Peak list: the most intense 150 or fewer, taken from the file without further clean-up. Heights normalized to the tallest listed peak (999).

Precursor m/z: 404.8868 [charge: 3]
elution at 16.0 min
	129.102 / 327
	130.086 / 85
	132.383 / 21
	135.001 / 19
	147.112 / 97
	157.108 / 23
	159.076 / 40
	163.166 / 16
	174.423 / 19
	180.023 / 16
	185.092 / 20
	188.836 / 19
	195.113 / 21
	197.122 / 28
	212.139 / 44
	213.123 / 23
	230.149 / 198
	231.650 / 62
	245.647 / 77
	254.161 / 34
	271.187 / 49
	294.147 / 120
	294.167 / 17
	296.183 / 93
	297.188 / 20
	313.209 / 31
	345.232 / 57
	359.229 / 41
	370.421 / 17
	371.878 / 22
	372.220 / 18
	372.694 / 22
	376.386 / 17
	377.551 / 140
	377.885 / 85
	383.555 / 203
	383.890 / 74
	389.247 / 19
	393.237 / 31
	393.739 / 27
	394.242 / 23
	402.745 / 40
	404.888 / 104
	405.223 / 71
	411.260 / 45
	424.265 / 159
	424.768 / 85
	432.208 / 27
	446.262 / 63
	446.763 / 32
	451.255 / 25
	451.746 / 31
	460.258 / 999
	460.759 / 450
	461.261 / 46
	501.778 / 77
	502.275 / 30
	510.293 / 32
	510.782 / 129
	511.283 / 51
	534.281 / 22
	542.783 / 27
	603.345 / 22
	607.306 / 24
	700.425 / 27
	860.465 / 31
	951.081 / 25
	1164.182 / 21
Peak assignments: 129.102 [y_1-H2O]; 130.086 [y_1-NH3]; 147.112 [y_1]; 157.108 [b_2²⁺]; 195.113 [PP internal]; 197.122 [b_3-NH3²⁺]; 230.149 [y_2-CH4SO]; 245.647 [b_4-NH3²⁺]; 254.161 [b_4²⁺]; 294.147 [y_2]; 296.183 [b_2-NH3]; 297.188 [b_2-NH3 13C]; 313.209 [b_2]; 359.229 [b_6²⁺]; 383.555 [parent-CH4SO³⁺]; 383.890 [parent-CH4SO³⁺ 13C]; 393.237 [b_3-NH3]; 402.745 [b_7²⁺]; 404.888 [parent³⁺]; 405.223 [parent³⁺ 13C]; 432.208 [y_4-CH4SO]; 451.255 [b_8-H2O²⁺]; 451.746 [b_8-NH3²⁺]; 460.258 [b_8²⁺]; 460.759 [b_8²⁺ 13C]; 461.261 [b_8²⁺ 13C2]; 607.306 [PPPLSD internal]; 700.425 [b_6-NH3]
Sequences that fit: {"RRPPPLSDM(ox)K": "98%"}
Modified residues: oxidation on M9; Formula: C51H89N17O15S; Monoisotopic mass: 1211.6445 Da; Precursor mass error: -4.9 ppm; Matched intensity: 67%; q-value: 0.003; Neutral mass: 1211.639 Da; Residues the ladder does not order: P5-L6

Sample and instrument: Origin (species): Marchantia polymorpha. Digestion: trypsin. Spectra were acquired by HCD fragmentation; the instrument was Orbitrap Exploris 480.